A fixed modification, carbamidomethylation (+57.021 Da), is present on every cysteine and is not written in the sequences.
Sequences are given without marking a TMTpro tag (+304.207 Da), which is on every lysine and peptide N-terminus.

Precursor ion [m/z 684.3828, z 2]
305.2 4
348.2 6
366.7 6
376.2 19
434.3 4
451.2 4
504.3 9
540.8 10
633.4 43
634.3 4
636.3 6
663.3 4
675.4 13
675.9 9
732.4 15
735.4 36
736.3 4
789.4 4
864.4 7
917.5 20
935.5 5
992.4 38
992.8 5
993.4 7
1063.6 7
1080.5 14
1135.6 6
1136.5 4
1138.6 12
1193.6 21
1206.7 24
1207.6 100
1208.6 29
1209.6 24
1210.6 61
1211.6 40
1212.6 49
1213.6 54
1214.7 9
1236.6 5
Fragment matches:
- 451.2: y3 +YLR
- 636.3: y5 +GQ
- 735.4: y6 +V
- 864.4: y7 +E
- 935.5: y8 +A
- 992.4: y9 +G
- 376.2: b1 +A
- 504.3: b3 +GA
- 633.4: b4 +E
- 732.4: b5 +V
- 789.4: b6 +G
- 917.5: b7 +Q
- 1080.5: b8 +Y
- 1193.6: b9 +L
- 434.3: y3-NH3
- 1063.6: b8-NH3
- 348.2: a1
- 675.4: prec-H2O^2+
- 634.3: b4 isotope
- 736.3: y6 isotope
Proposed sequence: AGAEVGQYLR (firm)
Mods: only the fixed ones
Monoisotopic mass: 1366.7530 Da
Bond coverage: 9 of 9
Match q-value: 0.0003
Taxon: Streptomyces formicae

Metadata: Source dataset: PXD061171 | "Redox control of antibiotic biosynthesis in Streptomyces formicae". Sample from Streptomyces formicae. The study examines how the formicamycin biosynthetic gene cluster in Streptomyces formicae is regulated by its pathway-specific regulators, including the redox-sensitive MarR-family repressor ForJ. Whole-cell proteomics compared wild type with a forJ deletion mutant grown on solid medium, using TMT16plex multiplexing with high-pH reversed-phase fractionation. The sample: material: whole-cell biomass; medium: SFM agar; time: 5 days growth. The sample was digested using trypsin. Acquired on Orbitrap Eclipse with CID. The fragment scans are low resolution (about ±0.5 m/z).